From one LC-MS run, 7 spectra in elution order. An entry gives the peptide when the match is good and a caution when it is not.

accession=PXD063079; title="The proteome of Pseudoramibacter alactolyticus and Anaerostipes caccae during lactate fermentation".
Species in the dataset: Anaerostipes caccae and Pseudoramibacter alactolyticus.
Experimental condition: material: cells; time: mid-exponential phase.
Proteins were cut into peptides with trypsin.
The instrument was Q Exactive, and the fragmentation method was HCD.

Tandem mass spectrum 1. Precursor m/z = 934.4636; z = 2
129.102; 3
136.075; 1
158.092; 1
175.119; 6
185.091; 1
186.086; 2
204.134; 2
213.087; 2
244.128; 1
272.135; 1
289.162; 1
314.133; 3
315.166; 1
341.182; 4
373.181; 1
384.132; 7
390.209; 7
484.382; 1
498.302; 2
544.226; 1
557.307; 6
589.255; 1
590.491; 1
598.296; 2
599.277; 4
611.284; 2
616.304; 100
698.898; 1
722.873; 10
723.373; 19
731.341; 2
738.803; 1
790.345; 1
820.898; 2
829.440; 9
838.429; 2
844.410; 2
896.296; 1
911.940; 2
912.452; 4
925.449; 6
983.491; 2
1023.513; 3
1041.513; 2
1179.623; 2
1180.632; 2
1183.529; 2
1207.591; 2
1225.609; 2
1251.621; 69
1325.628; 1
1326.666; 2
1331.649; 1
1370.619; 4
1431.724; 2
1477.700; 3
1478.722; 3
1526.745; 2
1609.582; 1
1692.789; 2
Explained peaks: no ion series assigned
Possible identities: unknown

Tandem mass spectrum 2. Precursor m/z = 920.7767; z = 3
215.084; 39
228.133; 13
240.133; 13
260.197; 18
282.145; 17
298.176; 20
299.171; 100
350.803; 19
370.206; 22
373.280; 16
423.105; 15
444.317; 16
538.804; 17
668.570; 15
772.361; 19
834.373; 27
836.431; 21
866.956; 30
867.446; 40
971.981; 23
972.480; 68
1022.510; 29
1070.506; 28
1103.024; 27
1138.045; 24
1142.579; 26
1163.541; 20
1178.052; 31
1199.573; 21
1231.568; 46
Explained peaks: 260.197 (y2 +LK) | 373.280 (y3 +L) | 444.317 (y4 +A) | 836.431 (y14^2) | 971.981 (y17^2 +PSS) | 1022.510 (y18^2 +T) | 1138.045 (y20^2 +AC[+57.0215]) | 299.171 (b3 +NAI) | 370.206 (b4 +A) | 282.145 (b3-NH3) | 972.480 (y17^2 isotope)
Possible identities:
1. NAIADAC[+57.0215]TPSSPRQPSQEEM[+15.9949]EALLK selected as M+1 (confidence 0.60)
2. NAIADAC[+57.0215]TPSSP[+15.9949]RQPSQEEMEALLK selected as M+1 (confidence 0.10)
3. NAIADAC[+57.0215]TPSSPRQP[+15.9949]SQEEMEALLK selected as M+1 (confidence 0.10)
Positional isomers that this scan does not fully resolve.

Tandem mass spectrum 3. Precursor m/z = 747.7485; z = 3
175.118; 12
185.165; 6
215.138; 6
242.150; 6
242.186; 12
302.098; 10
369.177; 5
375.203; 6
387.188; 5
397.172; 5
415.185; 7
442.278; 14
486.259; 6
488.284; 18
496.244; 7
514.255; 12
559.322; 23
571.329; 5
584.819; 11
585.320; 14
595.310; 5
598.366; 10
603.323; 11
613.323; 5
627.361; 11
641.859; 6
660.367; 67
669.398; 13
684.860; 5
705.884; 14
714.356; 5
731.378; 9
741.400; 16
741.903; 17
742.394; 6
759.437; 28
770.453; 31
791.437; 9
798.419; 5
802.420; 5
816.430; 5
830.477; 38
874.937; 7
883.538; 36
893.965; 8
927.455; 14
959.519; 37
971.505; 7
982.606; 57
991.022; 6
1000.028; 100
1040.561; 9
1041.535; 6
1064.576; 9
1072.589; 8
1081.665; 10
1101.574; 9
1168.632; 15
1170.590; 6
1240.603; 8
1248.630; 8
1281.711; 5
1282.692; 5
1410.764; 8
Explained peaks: 175.118 (y1 +R) | 684.860 (y13^2) | 741.400 (y14^2 +L) | 1064.576 (y19^2) | 1168.632 (b10) | 584.819 (b10^2) | 1281.711 (b11 +L) | 1410.764 (b12 +E) | 705.884 (b12^2) | 585.320 (b10^2 isotope) | 741.903 (y14^2 isotope)
Possible identities:
1. LP[+15.9949]LTRYLSHALEEAGKISAR (confidence 0.35)

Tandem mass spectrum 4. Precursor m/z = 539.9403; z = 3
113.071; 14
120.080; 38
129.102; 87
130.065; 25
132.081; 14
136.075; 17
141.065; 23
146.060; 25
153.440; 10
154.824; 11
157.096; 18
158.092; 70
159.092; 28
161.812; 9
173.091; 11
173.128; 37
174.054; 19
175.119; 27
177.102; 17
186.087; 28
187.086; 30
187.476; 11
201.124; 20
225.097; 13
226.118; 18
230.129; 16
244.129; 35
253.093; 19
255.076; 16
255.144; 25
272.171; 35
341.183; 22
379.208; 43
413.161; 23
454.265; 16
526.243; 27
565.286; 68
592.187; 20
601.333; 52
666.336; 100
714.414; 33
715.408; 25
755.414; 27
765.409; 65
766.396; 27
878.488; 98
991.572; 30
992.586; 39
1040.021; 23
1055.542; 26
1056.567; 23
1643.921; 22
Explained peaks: 175.119 (y1 +R) | 379.208 (y3 +GF) | 565.286 (y4 +W) | 666.336 (y5 +T) | 765.409 (y6 +V) | 878.488 (y7 +L) | 991.572 (y8 +I) | 186.087 (b2 +NA) | 225.097 (b3-H2O) | 158.092 (a2) | 120.080 (F immonium) | 159.092 (W immonium)
Possible identities:
1. NAGMDHILVTWGFR selected as M+1 (confidence 0.99)
Chemical formula: C73H109N21O19S

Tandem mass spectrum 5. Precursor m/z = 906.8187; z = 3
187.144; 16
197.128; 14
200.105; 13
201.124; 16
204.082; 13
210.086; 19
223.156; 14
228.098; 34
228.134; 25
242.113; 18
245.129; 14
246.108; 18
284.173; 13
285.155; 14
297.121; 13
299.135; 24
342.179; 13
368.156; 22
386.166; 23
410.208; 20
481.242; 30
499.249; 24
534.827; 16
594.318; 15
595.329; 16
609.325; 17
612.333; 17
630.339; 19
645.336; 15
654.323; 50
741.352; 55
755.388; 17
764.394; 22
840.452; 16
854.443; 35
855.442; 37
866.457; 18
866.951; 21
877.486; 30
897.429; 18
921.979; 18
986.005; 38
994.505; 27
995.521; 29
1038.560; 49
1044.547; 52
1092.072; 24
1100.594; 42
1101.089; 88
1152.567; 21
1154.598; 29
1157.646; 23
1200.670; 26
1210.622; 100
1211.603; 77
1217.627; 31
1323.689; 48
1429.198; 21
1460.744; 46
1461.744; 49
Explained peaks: 654.323 (y6) | 741.352 (y7 +S) | 854.443 (y8 +L) | 1038.560 (y10 +AI) | 1210.622 (y12 +GD) | 1323.689 (y13 +L) | 1460.744 (y14 +H) | 866.457 (y17^2 +GTL) | 994.505 (y19^2 +QQ) | 1100.594 (y21^2 +LV) | 1200.670 (y23^2 +SI) | 246.108 (b3 +GST) | 630.339 (b7) | 921.979 (y18-NH3^2) | 986.005 (y19-NH3^2) | 1092.072 (y21-NH3^2) | 228.098 (b3-H2O) | 299.135 (b4-H2O) | 386.166 (b5-H2O) | 499.249 (b6-H2O) | 612.333 (b7-H2O) | 840.452 (b9-NH3) | 866.951 (b18-NH3^2) | 201.124 (internal SI) | 228.134 (internal VQ) | 855.442 (y8 isotope) | 1101.089 (y21^2 isotope) | 1461.744 (y14 isotope)
Possible identities:
1. GSTASILVQQGTLHLGDAILSGTTYGR selected as M+2 (confidence 0.98)
Chemical formula: C117H194N34O40

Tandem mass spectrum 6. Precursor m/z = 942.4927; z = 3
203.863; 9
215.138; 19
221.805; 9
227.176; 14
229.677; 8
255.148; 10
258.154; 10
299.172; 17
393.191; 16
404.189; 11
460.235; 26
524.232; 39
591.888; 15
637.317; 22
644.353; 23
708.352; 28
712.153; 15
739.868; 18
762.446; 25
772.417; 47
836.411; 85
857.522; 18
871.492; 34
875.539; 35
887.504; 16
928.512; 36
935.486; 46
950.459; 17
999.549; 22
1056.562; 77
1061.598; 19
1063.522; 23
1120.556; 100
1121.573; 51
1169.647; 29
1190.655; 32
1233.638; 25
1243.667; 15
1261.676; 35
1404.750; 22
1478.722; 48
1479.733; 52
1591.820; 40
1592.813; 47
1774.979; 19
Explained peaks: 393.191 (y3 +AM[+15.9949]R) | 524.232 (y4 +M) | 637.317 (y5 +L) | 708.352 (y6 +A) | 836.411 (y7 +Q) | 935.486 (y8 +V) | 1063.522 (y9 +Q) | 1120.556 (y10 +G) | 1233.638 (y11 +L) | 762.446 (b7) | 875.539 (b8 +I) | 1061.598 (b10 +GE) | 1190.655 (b11 +E) | 1261.676 (b12 +A) | 1478.722 (b14 +C[+57.0215]G) | 739.868 (b14^2) | 1591.820 (b15 +L) | 258.154 (y2-CH4SO) | 460.235 (y4-CH4SO) | 644.353 (y6-CH4SO) | 772.417 (y7-CH4SO) | 1056.562 (y10-CH4SO) | 1169.647 (y11-CH4SO) | 857.522 (b8-H2O) | 1243.667 (b12-H2O) | 215.138 (a2) | 227.176 (internal IL) | 299.172 (internal LGQ) | 1479.733 (b14 isotope) | 1592.813 (b15 isotope)
Possible identities:
1. EILGVHIIGEEAC[+57.0215]GLLGQVQALMAM[+15.9949]R selected as M+1 (confidence 0.95)
Chemical formula: C121H206N34O37S3

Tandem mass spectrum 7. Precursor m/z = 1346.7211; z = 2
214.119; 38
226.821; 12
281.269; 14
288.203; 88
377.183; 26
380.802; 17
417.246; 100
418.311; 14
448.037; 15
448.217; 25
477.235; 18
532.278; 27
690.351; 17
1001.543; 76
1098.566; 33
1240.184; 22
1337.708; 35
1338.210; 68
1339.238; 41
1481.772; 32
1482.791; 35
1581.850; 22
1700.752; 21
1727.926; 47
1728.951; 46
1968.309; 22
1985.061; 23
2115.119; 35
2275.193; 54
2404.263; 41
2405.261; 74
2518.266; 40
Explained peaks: 288.203 (y2 +LR) | 417.246 (y3 +E) | 532.278 (y4 +D) | 1001.543 (y18^2) | 214.119 (b2 +VN) | 377.183 (b3 +Y) | 448.217 (b4 +A) | 690.351 (b6 +LE) | 2275.193 (b21) | 2404.263 (b22 +E) | 1098.566 (y8-NH3) | 1481.772 (y13-NH3) | 1727.926 (y15-NH3) | 1985.061 (y18-NH3) | 1337.708 (prec-NH3^2) | 477.235 (internal YALE) | 1338.210 (prec-NH3^2 isotope) | 2405.261 (b22 isotope)
Possible identities:
1. VNYALEGSIFVAGAAIQWLRDELR selected as M+1 (confidence 0.90)
Chemical formula: C123H191N33O35